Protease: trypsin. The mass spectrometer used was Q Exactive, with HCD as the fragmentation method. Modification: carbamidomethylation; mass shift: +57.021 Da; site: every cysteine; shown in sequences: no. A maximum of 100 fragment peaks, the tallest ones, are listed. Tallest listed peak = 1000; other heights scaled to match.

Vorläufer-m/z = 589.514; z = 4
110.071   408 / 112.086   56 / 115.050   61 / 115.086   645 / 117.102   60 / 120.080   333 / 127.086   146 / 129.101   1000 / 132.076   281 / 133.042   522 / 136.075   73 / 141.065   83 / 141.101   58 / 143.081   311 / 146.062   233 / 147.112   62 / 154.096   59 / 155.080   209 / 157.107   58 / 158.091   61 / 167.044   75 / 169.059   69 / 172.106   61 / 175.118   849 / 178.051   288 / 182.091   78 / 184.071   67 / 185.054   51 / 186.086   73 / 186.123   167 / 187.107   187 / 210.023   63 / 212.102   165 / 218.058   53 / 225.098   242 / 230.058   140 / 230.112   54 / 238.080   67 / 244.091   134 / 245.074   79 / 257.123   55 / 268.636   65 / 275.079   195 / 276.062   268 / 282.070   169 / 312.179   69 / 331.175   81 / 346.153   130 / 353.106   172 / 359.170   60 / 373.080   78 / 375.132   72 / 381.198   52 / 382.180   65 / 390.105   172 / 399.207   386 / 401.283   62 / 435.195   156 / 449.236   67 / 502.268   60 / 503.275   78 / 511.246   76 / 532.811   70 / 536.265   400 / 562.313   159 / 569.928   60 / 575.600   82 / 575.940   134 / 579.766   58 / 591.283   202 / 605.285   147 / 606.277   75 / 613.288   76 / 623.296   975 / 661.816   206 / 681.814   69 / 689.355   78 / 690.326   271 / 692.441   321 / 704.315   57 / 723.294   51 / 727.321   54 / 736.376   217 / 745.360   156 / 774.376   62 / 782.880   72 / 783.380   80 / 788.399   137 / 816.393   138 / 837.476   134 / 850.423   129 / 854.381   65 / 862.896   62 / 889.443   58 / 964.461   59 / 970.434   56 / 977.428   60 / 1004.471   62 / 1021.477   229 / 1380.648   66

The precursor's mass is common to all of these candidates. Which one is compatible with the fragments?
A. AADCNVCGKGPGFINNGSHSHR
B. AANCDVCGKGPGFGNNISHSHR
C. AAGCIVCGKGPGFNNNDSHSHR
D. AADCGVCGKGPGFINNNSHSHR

B, sequence AANCDVCGKGPGFGNNISHSHR.

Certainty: 0.99
Assignments: 175.118 y1 +R, 312.179 y2 +H, 399.207 y3 +S, 536.265 y4 +H, 268.636 y4++, 623.296 y5 +S, 736.376 y6 +I, 850.423 y7 +N, 964.461 y8 +N, 1021.477 y9 +G, 511.246 y9++, 613.288 y11++ +GF, 661.816 y12++ +P, 690.326 y13++ +G, 782.880 y15++ +GK, 862.896 y16++ +C, 575.600 y16+++, 143.081 b2 +AA, 257.123 b3 +N, 157.107 y1-H2O, 158.091 y1-NH3, 381.198 y3-H2O, 382.180 y3-NH3, 605.285 y5-H2O, 606.277 y5-NH3, 681.814 y13-NH3++, 745.360 y14-H2O++, 774.376 y15-NH3++, 854.381 y16-NH3++, 115.086 a2, 127.086 internal GP-CO, 155.080 internal GP, 186.086 internal AN, 186.123 internal GK, 212.102 internal GPG, 218.058 internal CG, 225.098 internal SH, 275.079 internal NC, 276.062 internal CD, 346.153 internal CGK, 359.170 internal GPGF, 375.132 internal CDV, 390.105 internal NCD, 110.071 immonium H, 112.086 immonium R-NH3, 120.080 immonium F, 133.042 immonium C(cam), 575.940 y16+++ isotope, 783.380 y15++ isotope